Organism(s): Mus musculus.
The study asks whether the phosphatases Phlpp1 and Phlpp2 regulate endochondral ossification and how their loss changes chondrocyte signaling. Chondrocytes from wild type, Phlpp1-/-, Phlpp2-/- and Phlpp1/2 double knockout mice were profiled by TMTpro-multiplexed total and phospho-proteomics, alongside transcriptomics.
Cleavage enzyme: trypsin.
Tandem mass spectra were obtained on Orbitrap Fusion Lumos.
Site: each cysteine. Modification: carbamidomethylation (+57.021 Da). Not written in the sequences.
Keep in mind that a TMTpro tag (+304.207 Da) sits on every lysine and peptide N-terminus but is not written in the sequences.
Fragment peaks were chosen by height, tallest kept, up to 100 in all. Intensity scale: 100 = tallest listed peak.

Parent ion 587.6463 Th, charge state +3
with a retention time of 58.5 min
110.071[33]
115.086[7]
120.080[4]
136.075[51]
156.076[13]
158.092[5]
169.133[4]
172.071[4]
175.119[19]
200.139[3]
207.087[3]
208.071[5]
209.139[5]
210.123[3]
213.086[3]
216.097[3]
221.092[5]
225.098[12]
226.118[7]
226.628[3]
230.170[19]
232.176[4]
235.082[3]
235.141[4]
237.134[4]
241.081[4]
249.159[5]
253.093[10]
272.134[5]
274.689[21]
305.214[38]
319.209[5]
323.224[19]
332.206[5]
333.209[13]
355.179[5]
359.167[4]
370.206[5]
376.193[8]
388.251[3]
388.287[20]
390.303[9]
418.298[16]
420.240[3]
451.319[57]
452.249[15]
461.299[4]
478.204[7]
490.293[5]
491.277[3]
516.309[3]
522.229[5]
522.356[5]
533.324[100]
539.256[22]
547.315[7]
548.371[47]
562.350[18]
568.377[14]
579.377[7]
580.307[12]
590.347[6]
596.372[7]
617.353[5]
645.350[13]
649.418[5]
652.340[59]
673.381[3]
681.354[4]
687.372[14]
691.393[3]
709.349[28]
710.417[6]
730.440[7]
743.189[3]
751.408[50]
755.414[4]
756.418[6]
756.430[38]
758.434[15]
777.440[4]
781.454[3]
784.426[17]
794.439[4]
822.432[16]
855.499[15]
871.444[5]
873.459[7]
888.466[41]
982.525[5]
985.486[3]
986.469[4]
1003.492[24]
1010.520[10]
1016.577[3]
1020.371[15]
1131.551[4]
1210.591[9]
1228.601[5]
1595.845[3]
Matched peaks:
y1 +R	175.119
y3 +SN	376.193
y4 +Y	539.256
y5 +L	652.340
y6 +V	751.408
y7 +H	888.466
y8 +N[Deamidated]	1003.492
y9 +Q	1131.551
y10 +P	1228.601
b1 +L	418.298
b2 +D	533.324
b4 +PQ	758.434
b5 +N[Deamidated]	873.459
b6 +H	1010.520
y1-NH3	158.092
y2-NH3	272.134
y3-NH3	359.167
y4-NH3	522.229
y7-NH3	871.444
y8-H2O	985.486
y8-NH3	986.469
y10-H2O	1210.591
a1	390.303
a4	730.440
a6	982.525
int(HV-CO)	209.139
int(DP)	213.086
int(N[Deamidated]H-CO)	225.098
int(PQ)	226.118
int(HV)	237.134
int(N[Deamidated]H)	253.093
int(PQN[Deamidated]H)	478.204
Imm-H	110.071
Imm-Y	136.075
tag ion	305.214
Best hit: LDPQN[Deamidated]HVLYSNR [firm, 99%]
Mods: deamidation on N5 | Molecular formula: C71[13C]7H122N20[15N]2O24 | Calculated monoisotopic mass: 1759.9178 Da | Precursor mass error: -0.4 ppm | Matched intensity: 50% | Backbone bonds with an ion: 10 of 11 | Organism: Mus musculus | Precursor neutral mass: 1759.917 Da | Order taken from the database: S10-N11